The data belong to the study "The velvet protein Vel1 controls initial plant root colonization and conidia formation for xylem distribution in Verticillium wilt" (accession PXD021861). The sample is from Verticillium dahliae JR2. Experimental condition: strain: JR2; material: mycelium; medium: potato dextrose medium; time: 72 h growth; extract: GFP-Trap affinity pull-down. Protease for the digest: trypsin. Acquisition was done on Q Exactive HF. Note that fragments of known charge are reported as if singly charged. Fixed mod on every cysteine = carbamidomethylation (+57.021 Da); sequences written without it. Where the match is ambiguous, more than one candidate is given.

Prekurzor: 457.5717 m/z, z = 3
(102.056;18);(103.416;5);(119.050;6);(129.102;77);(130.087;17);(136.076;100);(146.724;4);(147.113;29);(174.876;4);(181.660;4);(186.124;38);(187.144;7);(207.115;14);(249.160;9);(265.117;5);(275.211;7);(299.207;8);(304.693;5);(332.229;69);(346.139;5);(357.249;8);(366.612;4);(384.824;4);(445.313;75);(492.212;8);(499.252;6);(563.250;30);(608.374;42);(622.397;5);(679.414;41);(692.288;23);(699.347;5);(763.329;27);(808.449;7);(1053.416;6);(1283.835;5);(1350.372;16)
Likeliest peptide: M[Oxidation]KDTAEAYLGKK
Match probability: 99%
Modified residues: oxidation on M1
Error: +1.5 ppm
Bonds covered: 8 of 11
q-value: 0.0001
Measured neutral mass: 1369.693 Da
Stretches of unproven order: M1-T4
What each peak is: E immonium 102.056, y1-H2O 129.102, y1-NH3 130.087, Y immonium 136.076, y1 147.113, internal GK 186.124, y2 275.211, internal LGK 299.207, y5^2 304.693, y3 332.229, y4 445.313, b4 492.212, b5-CH4SO 499.252, b5 563.250, y5 608.374, y6 679.414, b6 692.288, b7 763.329, y7 808.449